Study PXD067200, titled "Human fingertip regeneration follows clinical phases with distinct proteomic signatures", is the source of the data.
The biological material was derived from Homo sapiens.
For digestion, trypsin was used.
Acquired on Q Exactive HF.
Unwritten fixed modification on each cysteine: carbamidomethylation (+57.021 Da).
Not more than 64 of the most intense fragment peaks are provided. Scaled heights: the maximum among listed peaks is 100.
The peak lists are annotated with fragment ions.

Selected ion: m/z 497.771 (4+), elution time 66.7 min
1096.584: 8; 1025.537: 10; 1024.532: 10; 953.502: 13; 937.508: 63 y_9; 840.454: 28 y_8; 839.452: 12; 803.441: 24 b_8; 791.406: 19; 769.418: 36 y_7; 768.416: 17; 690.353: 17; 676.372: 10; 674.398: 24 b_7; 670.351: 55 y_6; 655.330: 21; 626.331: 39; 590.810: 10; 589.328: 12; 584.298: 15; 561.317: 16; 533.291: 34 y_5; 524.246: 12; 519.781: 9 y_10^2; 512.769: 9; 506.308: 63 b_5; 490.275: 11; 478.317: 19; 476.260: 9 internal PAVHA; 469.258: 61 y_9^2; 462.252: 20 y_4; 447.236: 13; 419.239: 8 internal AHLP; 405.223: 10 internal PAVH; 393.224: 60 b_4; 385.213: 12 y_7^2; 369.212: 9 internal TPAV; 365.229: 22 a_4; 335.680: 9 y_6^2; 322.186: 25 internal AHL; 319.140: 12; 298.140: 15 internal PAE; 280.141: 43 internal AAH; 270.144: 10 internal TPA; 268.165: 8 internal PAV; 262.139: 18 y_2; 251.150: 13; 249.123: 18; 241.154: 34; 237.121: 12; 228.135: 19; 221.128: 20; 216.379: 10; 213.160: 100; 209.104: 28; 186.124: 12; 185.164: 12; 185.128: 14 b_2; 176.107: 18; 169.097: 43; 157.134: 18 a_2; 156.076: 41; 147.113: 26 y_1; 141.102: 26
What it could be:
1) LAAHLPAEFTPAVHASLDK	99%
Mods: none | Calculated monoisotopic mass: 1987.0527 Da | Share of listed intensity explained: 51% | Cleavages seen: 14 of 18 | Stretches of unproven order: L1-A2, A3-H4, P6-A7, S16-L17